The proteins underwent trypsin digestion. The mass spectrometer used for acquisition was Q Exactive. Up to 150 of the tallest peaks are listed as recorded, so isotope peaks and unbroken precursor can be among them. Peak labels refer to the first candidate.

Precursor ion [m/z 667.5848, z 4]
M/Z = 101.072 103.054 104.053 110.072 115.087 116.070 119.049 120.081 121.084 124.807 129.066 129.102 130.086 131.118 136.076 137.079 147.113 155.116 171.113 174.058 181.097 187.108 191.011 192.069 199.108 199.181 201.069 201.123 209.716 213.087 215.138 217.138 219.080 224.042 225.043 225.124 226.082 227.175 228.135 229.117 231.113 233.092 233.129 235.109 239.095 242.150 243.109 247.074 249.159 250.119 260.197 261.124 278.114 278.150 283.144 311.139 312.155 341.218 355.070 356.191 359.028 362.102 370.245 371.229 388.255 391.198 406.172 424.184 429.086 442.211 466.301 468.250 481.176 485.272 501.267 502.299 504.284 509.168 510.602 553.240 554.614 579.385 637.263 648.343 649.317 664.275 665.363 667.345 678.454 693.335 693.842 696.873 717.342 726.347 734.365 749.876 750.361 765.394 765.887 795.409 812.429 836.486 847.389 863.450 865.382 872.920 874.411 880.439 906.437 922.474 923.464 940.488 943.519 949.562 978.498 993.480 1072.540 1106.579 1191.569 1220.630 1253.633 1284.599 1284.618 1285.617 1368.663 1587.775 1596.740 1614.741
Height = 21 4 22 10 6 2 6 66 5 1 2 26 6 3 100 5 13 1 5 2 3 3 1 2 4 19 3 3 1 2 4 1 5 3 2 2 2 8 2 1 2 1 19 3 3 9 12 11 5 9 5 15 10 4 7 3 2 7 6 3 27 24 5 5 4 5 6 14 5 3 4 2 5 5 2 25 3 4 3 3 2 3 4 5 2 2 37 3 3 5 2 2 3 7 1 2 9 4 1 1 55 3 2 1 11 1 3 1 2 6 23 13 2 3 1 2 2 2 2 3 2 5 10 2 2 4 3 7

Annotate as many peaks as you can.
147.11 y1 +K, 260.20 y2 +L, 388.26 y3 +Q, 502.30 y4 +N, 665.36 y5 +Y, 812.43 y6 +F, 940.49 y7 +Q, 247.07 b2 +MD, 362.10 b3 +D, 509.17 b4 +F, 637.26 b5 +K, 865.38 b7 +LD, 993.48 b8 +K, 1191.57 b10 +PT, 726.35 b12^2 +PY, 1614.74 b13 +Y, 129.10 y1-H2O, 130.09 y1-NH3, 370.25 y3-H2O, 371.23 y3-NH3, 485.27 y4-NH3, 648.34 y5-NH3, 795.41 y6-NH3, 923.46 y7-NH3, 424.18 b7-H2O^2, 717.34 b12-H2O^2, 1596.74 b13-H2O, 219.08 a2, 481.18 a4, 171.11 internal PT-CO, 181.10 internal PT-H2O, 199.11 internal PT, 201.12 internal LD-CO, 229.12 internal LD, 233.13 internal PY-CO, 242.15 internal LQ, 243.11 internal NQ, 250.12 internal YN-CO, 261.12 internal PY, 278.11 internal YN, 283.14 internal FY-CO, 311.14 internal FY, 356.19 internal NQL, 391.20 internal DFK, 406.17 internal YNQ, 504.28 internal DFKL, 553.24 internal QFYN, 101.07 imm(Q), 104.05 imm(M), 120.08 imm(F), 136.08 imm(Y), 121.08 imm(F)+i, 137.08 imm(Y)+i

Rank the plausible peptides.
MDDFKLDKPTPYYLQFYNQLK, confident